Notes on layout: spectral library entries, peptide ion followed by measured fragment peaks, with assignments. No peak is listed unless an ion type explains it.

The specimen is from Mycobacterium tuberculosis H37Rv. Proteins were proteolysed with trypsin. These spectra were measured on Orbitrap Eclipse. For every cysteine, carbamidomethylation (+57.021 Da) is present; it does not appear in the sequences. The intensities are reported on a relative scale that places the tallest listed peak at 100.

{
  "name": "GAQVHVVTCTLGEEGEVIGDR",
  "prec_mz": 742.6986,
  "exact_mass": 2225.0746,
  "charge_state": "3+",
  "mzs": [175.119,347.169,460.251,559.321,592.322,691.390,745.386,858.420,874.430,1003.470,1035.512,1053.522,1060.494],
  "intensities": [42.4,31.5,28.6,23.7,21.4,29.1,91.1,87.9,39.7,22.2,23.5,20.1,100.0],
  "label": ["y1+","y3+","y4+","y5+","b6+","b7+","y7+","y16-H2O++","y8+","y9+","b10-H2O+","b10+","y10+"]
}
Match probability: 99%